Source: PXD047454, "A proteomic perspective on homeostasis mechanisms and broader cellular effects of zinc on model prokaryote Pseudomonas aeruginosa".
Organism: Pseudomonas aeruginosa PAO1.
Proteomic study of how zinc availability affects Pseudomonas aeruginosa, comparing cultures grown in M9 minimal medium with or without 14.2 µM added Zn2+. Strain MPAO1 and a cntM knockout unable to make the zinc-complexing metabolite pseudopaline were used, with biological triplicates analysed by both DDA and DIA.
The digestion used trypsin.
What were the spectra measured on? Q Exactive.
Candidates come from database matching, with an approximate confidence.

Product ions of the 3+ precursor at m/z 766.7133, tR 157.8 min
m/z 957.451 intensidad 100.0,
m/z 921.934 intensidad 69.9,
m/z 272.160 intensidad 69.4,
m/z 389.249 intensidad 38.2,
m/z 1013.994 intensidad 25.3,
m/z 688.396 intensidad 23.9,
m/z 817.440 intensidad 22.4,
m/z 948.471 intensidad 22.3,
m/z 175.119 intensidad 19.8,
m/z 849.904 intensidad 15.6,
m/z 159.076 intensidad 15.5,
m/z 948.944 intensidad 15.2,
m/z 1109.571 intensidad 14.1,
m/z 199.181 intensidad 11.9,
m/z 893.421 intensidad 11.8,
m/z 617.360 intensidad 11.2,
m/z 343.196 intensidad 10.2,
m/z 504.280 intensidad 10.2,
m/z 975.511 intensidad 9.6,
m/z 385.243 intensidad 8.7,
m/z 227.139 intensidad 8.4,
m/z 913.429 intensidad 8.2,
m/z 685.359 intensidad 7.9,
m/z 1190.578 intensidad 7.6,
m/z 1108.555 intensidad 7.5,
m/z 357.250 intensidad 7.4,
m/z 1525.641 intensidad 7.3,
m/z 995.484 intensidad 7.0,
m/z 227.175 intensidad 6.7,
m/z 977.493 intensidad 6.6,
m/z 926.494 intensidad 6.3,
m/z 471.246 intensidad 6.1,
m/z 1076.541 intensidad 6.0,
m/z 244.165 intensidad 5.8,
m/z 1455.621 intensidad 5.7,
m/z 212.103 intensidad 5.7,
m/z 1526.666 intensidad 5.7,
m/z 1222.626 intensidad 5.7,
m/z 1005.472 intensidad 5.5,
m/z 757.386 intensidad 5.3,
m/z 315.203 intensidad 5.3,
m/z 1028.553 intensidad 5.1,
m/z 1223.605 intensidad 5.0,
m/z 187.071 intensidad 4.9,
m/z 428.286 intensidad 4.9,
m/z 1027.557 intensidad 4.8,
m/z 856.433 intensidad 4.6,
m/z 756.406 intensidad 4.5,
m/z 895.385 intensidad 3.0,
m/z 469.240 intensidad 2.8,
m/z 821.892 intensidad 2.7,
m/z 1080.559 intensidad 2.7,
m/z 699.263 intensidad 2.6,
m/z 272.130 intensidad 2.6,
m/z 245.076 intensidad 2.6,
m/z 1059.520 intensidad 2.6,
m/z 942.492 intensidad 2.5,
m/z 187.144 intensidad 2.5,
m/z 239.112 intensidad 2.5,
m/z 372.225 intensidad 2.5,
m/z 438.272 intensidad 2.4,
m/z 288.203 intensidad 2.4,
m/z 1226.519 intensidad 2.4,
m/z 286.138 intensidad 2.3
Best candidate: not identified
Precursor neutral mass: 2297.118 Da